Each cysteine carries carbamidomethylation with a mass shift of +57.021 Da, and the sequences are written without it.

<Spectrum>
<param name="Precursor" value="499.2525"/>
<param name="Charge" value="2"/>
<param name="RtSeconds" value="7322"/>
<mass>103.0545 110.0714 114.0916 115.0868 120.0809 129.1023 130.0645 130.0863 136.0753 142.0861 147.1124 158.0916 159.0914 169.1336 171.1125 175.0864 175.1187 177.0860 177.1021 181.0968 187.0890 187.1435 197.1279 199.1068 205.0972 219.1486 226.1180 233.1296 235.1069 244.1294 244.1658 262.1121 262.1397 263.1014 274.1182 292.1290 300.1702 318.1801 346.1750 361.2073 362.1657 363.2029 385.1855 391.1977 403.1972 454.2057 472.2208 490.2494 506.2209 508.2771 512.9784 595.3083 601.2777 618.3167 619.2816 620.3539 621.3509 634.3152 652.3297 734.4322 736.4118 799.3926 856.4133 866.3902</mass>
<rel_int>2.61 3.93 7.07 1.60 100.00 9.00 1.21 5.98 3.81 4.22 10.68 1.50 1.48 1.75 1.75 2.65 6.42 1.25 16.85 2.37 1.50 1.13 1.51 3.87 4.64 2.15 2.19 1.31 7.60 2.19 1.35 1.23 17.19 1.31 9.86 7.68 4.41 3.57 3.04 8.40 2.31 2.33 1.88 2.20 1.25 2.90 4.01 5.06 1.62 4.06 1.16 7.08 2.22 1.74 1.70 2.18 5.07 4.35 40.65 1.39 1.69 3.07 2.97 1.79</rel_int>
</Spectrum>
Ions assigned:
ion	m/z
y1+	147.1124
y2+	262.1397
y3+	361.2073
y4+	508.2771
y5+	595.3083
y6+	652.3297
y7+	799.3926
y8+	856.4133
b1+	142.0861
b2+	199.1068
b3+	346.1750
b4+	403.1972
y1-H2O+	129.1023
y1-NH3+	130.0863
y2-H2O+	244.1294
y6-H2O+	634.3152
y7-H2O++	391.1977
b2-H2O+	181.0968
b4-H2O+	385.1855
b5-H2O+	472.2208
b6-H2O+	619.2816
a1+	114.0916
a2+	171.1125
a3+	318.1801
p-H2O++	490.2494
int. GF-CO	177.1021
int. GF	205.0972
int. SF	235.1069
int. FGS-H2O	274.1182
int. FGS	292.1290
imm F	120.0809
Assignment: [Formyl]-IGFGSFVDK
Chance of being right: 0.90
Lower-ranked matches: none close
PTMs: formylation on the N-terminus; Molecular formula: C47H68N10O14; Precursor mass error: -1.2 ppm; Share of listed intensity explained: 81%; Neutral mass: 996.490 Da; Order not fixed by the main ion series: none

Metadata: The sample analysed here came from Mus musculus. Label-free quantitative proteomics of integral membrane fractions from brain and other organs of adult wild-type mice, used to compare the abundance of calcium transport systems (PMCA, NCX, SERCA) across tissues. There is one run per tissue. The sample: genotype: wild type; material: spleen; extract: integral membrane fraction (carbonate-extracted); time: adult. The sample was digested using trypsin.